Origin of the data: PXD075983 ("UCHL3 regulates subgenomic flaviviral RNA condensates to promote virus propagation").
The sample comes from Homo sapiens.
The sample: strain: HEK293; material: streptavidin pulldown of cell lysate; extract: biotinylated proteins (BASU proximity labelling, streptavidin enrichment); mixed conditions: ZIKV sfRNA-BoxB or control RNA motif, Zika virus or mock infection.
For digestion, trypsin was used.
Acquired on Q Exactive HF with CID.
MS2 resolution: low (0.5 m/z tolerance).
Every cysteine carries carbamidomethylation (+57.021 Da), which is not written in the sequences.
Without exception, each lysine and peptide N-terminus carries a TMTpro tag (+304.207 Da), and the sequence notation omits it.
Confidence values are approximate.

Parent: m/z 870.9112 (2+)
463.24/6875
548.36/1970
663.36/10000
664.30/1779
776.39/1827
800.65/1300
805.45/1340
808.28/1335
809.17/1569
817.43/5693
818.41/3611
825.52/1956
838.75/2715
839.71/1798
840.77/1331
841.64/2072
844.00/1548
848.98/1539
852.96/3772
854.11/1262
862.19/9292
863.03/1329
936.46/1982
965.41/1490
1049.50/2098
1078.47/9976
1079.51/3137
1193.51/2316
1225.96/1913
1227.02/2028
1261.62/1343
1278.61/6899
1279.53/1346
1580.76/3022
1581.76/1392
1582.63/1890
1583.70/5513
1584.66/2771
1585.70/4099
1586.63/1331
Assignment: NEDLCLNDSNSR [0.99]
Elemental formula: C62[13C]7H114N20[15N]2O28S
Calculated mass: 1739.8069 Da
Precursor error: +0.5 ppm
Share of listed intensity explained: 53%
Backbone bonds with an ion: 6 of 11
Protein's organism: Homo sapiens
Residues the ladder does not order: N1-E2, N7-D8, S9-R12
Fragment annotation:
m/z 463.24: y4
m/z 548.36: b2
m/z 663.36: b3
m/z 664.30: b3 isotope
m/z 776.39: b4
m/z 805.45: y7
m/z 862.19: prec-H2O++
m/z 936.46: b5
m/z 965.41: y8
m/z 1049.50: b6
m/z 1078.47: y9
m/z 1079.51: y9 isotope
m/z 1193.51: y10
m/z 1261.62: b8-NH3
m/z 1278.61: b8
m/z 1279.53: b8 isotope